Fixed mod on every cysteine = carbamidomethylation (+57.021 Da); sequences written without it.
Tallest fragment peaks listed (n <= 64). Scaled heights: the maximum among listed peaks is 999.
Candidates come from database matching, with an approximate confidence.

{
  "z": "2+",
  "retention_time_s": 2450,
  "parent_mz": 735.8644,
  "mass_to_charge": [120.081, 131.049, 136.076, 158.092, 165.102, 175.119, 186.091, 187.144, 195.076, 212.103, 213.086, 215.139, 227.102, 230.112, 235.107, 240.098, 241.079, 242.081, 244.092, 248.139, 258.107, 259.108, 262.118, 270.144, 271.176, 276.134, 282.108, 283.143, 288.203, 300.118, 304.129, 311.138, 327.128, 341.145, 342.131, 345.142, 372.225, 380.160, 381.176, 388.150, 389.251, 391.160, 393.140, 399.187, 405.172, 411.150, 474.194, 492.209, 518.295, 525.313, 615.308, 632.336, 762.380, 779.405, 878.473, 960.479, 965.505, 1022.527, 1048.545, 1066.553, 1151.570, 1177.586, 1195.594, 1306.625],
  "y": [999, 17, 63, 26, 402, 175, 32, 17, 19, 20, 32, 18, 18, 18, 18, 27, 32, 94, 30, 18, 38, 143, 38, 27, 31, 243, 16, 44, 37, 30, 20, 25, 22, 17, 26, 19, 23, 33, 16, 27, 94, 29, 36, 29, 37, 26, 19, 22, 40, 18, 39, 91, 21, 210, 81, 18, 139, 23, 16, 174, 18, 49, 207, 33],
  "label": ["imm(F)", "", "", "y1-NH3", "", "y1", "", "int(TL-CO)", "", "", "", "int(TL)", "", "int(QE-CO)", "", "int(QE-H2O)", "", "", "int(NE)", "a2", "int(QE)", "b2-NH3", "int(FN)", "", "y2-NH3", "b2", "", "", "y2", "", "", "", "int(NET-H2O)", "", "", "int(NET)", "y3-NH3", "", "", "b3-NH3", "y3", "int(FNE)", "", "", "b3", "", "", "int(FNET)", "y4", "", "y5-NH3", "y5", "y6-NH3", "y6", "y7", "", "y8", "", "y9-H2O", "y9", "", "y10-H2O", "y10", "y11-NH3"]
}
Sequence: FQETSVFNETLR
Confidence in the match: 99%
Other possibilities: -
Modified residues: none; Theoretical neutral mass: 1469.7151 Da; Explained intensity: 73%; Bonds covered: 10 of 11; Precursor neutral mass: 1469.714 Da; Order taken from the database: F1-Q2

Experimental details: Sample conditions: run type: standard. Spectra were acquired by HCD fragmentation. No biological sample was used; the peptides were synthesised.